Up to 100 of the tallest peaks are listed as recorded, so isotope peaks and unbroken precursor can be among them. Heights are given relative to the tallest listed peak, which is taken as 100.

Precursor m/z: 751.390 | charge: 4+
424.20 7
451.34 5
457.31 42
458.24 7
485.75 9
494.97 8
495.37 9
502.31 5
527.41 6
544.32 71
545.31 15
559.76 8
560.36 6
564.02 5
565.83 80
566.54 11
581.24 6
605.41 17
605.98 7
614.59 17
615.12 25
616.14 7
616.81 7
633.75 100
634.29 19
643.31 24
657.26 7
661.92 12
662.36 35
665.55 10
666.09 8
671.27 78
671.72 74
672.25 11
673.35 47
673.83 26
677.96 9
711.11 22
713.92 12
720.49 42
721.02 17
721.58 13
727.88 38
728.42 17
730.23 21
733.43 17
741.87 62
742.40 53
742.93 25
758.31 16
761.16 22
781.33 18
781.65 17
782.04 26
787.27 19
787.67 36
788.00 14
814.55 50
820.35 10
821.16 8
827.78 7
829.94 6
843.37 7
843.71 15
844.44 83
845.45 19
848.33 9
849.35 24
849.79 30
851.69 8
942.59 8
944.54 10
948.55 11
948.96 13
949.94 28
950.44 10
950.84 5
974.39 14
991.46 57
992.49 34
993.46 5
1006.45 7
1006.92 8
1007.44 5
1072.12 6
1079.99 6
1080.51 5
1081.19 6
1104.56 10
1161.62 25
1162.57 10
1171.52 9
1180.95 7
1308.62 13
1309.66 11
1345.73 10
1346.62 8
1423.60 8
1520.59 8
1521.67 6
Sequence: [TMTpro]-ERQESALLNHPDFGLFNSVSPGQR - 99%
PTMs: a TMTpro tag on the N-terminus; Molecular formula: C125[13C]7H205N37[15N]2O41; Calculated mass: 3001.5331 Da; Intensity explained: 50%; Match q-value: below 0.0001; Protein match: cAMP-binding proteins-catabolite gene activator and regulatory subunit of cAMP-dependent protein kinase (KY5_2744, A0A291Q809); Species: Streptomyces formicae; Residues the ladder does not order: E1-E4, S5-N9, N17-S18, P21-R24
Matched peaks: b4^2 = 424.20, y4 = 457.31, y4 isotope = 458.24, y5 = 544.32, y5 isotope = 545.31, b12^3 = 565.83, y11^2 = 581.24, b14^3 = 633.75, y6 = 643.31, b15^3 = 671.72, b9^2 = 673.35, b16^3 = 720.49, b10^2 = 741.87, y14^2 = 761.16, b18^3 = 787.67, y8 = 844.44, y8 isotope = 845.45, b20^3 = 849.79, b14^2 = 949.94, y9 = 991.46, y9 isotope = 992.49, b15^2 = 1006.45, b16^2 = 1079.99, y10 = 1104.56, y11 = 1161.62, y11 isotope = 1162.57, y12 = 1308.62, y12 isotope = 1309.66, b9 = 1345.73, b9 isotope = 1346.62, y13 = 1423.60

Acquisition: This one is from Streptomyces formicae. Sample details: material: whole-cell biomass; medium: SFM agar; time: 5 days growth. Digestion: trypsin. Setup: Orbitrap Eclipse, CID. The fragment scans are low resolution (about ±0.5 m/z).